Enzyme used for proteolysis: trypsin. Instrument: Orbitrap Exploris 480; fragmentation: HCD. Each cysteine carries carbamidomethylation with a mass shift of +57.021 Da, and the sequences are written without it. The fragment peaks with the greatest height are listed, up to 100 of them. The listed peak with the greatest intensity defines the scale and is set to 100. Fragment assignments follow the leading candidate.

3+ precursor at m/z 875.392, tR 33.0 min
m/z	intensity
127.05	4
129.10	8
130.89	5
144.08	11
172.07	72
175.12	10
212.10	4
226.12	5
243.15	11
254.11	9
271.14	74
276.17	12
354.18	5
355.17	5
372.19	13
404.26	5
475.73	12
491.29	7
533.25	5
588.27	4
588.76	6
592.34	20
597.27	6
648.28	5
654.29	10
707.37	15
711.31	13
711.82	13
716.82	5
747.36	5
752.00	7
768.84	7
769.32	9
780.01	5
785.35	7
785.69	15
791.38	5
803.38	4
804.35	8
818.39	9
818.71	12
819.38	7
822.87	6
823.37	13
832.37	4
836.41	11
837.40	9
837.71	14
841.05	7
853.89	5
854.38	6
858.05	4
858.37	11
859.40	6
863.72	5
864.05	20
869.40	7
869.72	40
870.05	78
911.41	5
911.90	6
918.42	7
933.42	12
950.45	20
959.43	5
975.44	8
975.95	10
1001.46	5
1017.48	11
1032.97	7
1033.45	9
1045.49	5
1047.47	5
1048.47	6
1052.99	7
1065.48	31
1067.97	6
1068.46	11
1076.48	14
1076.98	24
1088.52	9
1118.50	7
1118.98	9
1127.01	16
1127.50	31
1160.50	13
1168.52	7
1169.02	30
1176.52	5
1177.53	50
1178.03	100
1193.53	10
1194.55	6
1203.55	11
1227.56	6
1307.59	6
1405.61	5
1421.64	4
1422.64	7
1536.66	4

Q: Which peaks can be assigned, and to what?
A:
| m/z | ion |
|---|---|
| 175.12 | y1 +R |
| 276.17 | y2 +T |
| 404.26 | y3 +K |
| 491.29 | y4 +S |
| 592.34 | y5 +T |
| 707.37 | y6 +D |
| 354.18 | y6++ |
| 836.41 | y7 +E |
| 950.45 | y8 +N |
| 475.73 | y8++ |
| 1065.48 | y9 +D |
| 533.25 | y9++ |
| 1193.53 | y10 +Q |
| 597.27 | y10++ |
| 1307.59 | y11 +N |
| 654.29 | y11++ |
| 1421.64 | y12 +N |
| 711.31 | y12++ |
| 1536.66 | y13 +D |
| 768.84 | y13++ |
| 804.35 | y14++ +A |
| 853.89 | y15++ +V |
| 911.41 | y16++ +D |
| 975.44 | y17++ +K |
| 1032.97 | y18++ +D |
| 1076.48 | y19++ +S |
| 1127.01 | y20++ +T |
| 1177.53 | y21++ +T |
| 785.35 | y21+++ |
| 172.07 | b2 +NG |
| 271.14 | b3 +V |
| 372.19 | b4 +T |
| 803.38 | b8 |
| 918.42 | b9 +D |
| 1017.48 | b10 +V |
| 1088.52 | b11 +A |
| 1203.55 | b12 +D |
| 818.39 | y7-H2O |
| 819.38 | y7-NH3 |
| 933.42 | y8-NH3 |
| 1047.47 | y9-H2O |
| 1048.47 | y9-NH3 |
| 1176.52 | y10-NH3 |
| 588.27 | y10-H2O++ |
| 588.76 | y10-NH3++ |
| 1067.97 | y19-NH3++ |
| 1118.50 | y20-NH3++ |
| 1168.52 | y21-H2O++ |
| 1169.02 | y21-NH3++ |
| 254.11 | b3-NH3 |
| 355.17 | b4-NH3 |
| 144.08 | a2 |
| 243.15 | a3 |
| 869.40 | precursor-H2O+++ |
| 869.72 | precursor-NH3+++ |
| 711.82 | y12++ isotope |
| 785.69 | y21+++ isotope |
| 870.05 | precursor-NH3+++ isotope |
| 911.90 | y16++ isotope |
| 975.95 | y17++ isotope |
| 1076.98 | y19++ isotope |
| 1178.03 | y21++ isotope |
| 1422.64 | y12 isotope |

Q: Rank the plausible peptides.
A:
1. NGVTTSDKDVADNNQDNEDTSKTR (prob. 0.99)